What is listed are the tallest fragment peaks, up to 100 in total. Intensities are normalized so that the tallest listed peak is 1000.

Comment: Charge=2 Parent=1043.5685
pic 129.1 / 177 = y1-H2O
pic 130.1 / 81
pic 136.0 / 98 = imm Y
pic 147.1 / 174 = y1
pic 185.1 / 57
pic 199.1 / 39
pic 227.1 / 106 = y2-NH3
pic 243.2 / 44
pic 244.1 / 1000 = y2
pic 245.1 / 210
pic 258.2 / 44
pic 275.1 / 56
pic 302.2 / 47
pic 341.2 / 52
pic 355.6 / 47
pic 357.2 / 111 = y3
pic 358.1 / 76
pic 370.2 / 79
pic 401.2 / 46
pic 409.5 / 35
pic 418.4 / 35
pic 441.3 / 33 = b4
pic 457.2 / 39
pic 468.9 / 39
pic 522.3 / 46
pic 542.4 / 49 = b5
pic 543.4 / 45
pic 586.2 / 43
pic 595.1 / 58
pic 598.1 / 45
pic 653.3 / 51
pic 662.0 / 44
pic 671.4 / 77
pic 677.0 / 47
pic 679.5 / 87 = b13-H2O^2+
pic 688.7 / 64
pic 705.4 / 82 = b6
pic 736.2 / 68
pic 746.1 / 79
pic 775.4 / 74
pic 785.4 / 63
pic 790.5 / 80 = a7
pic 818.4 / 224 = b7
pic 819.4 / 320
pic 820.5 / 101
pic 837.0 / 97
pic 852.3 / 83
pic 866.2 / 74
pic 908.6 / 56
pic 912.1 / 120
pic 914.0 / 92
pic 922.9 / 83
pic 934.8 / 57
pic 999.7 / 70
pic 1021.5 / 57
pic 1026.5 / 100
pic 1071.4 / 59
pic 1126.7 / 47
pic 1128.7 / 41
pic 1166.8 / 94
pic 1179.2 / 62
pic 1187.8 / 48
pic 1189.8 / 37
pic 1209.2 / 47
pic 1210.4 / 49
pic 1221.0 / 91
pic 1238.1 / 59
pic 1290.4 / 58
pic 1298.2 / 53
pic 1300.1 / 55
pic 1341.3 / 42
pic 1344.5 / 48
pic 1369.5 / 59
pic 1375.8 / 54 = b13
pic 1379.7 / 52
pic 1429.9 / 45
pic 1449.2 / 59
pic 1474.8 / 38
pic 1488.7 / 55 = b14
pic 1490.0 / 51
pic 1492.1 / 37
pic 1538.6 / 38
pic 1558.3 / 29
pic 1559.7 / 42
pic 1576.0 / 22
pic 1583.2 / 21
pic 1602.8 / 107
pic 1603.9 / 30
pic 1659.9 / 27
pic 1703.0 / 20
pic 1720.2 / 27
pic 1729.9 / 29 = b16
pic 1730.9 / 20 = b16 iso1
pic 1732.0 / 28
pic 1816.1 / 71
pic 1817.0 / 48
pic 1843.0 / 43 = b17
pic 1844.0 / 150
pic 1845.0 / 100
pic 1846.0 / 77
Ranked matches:
1) ARNVTYLPSGQSTLLQLPQ: firm
Chemical formula: C92H152N26O29 | Bonds covered: 9 of 18 | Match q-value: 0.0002

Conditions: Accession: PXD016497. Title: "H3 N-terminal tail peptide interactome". Species of origin: Xenopus laevis. Sample details: material: egg extract; extract: biotinylated H3.3 N-terminal tail peptide pull-down, streptavidin beads. Proteolysis was carried out with trypsin. Data were collected with HCD fragmentation on Orbitrap Fusion. Fragment m/z values are accurate only to about 0.5.